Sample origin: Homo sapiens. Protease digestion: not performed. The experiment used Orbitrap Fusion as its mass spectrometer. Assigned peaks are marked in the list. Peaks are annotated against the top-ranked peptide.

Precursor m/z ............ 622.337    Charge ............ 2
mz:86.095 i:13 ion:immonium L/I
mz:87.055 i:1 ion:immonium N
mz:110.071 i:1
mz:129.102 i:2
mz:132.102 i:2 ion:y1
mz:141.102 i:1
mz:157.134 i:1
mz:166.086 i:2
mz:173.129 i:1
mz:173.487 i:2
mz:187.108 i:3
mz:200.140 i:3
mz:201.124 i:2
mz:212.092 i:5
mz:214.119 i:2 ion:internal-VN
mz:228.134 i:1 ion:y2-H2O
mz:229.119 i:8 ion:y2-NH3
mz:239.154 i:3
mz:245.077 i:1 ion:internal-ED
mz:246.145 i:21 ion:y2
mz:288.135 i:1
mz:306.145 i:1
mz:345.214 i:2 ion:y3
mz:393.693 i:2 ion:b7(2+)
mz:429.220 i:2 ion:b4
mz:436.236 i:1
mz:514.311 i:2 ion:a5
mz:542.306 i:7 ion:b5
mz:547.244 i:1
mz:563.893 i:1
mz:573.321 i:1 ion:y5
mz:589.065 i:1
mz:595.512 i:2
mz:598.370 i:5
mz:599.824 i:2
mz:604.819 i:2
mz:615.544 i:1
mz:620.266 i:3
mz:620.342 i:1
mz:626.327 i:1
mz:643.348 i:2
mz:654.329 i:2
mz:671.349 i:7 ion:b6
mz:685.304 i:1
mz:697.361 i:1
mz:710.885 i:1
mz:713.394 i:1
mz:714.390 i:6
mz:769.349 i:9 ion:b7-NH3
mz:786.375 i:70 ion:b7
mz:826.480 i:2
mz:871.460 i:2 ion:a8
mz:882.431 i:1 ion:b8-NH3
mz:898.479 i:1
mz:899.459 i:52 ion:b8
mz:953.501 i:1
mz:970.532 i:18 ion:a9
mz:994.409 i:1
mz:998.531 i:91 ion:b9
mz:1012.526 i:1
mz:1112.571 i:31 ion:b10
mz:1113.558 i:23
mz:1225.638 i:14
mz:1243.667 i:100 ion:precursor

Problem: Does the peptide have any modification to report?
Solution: Nope.

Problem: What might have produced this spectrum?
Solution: RQSGIEDLVNI
Estimated confidence: almost certain

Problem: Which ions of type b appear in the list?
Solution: b4, b5, b6, b7, b8, b9 and b10.

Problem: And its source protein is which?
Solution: E3 ubiquitin-protein transferase MAEA (MAEA, Q7L5Y9), residues 147 to 157.

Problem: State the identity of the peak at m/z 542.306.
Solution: Peak at m/z 542.306, assigned b5: the first 5 residues (RQSGI), charge 1+.

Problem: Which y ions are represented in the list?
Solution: y1, y2, y3 and y5.